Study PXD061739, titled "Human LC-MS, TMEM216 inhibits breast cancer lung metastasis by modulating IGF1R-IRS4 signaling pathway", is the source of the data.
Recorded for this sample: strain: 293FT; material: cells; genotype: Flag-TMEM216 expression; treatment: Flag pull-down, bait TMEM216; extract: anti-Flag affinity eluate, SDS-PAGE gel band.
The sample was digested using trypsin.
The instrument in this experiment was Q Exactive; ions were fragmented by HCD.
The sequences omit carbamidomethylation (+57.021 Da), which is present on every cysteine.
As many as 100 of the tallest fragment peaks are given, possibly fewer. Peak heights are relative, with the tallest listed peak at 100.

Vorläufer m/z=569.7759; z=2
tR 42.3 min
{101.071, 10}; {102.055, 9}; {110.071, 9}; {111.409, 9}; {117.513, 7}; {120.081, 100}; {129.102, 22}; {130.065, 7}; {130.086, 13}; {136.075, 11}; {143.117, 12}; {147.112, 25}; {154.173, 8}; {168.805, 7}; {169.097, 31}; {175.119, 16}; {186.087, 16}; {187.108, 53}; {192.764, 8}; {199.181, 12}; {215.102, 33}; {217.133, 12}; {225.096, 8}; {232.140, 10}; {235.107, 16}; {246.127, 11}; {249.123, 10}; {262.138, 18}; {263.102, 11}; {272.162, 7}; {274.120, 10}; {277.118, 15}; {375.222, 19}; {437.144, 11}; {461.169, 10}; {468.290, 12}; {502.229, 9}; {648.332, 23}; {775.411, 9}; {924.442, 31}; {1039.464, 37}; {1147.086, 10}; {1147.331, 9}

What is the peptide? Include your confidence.
VDFECILDK
Reliability: 0.99

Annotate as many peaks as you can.
102.06 → immonium E
120.08 → immonium F
129.10 → y1-H2O
130.09 → y1-NH3
147.11 → y1
187.11 → a2
215.10 → b2
235.11 → DF-CO internal
246.13 → CI-CO internal
249.12 → FE-CO internal
262.14 → y2
263.10 → DF internal
274.12 → CI internal
277.12 → FE internal
375.22 → y3
437.14 → FEC internal
502.23 → CILD internal
648.33 → y5
924.44 → y7
1039.46 → y8

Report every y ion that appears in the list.
y1, y2, y3, y5, y7 and y8.

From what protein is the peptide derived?
FAST kinase domain-containing protein 1, mitochondrial (FASTKD1, Q53R41), residues 729 to 737.

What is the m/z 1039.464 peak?
m/z 1039.464 is labelled y8, which refers to the last 8 residues (DFECILDK), charge 1+.